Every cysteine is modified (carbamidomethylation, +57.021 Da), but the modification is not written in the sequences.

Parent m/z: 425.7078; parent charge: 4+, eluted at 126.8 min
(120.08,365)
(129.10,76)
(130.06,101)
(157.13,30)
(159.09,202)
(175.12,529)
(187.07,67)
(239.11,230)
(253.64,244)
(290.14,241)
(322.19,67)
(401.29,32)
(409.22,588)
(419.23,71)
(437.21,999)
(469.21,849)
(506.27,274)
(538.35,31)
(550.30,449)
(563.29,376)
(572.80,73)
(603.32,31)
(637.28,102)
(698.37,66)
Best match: THNFHWNVTGPSFR (near certain)
Modified residues: none | Formula: C78H106N24O20 | Backbone bonds with an ion: 8 of 13 | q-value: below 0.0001 | Protein's organism: Pseudomonas putida | Precursor neutral mass: 1698.802 Da | Residues whose order the peaks leave open: T1-H2, N3-H5, W6-N7, V8-T9
Ion assignments: 469.21 (b7(2+)), 409.22 (y3), 175.12 (y1), 563.29 (y5), 120.08 (imm F), 506.27 (y4), 253.64 (y4(2+)), 239.11 (b2), 159.09 (imm W), 637.28 (b5), 322.19 (y2)

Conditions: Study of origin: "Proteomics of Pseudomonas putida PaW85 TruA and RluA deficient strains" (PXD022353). Organism(s): Pseudomonas putida KT2440. The sample: strain: PaW85 (KT2440 isogenic); material: whole cells; genotype: wild type; medium: M9 glucose + casamino acids; time: mid-log phase. Proteolytic enzyme: trypsin. The mass spectrometer used for acquisition was LTQ Orbitrap XL.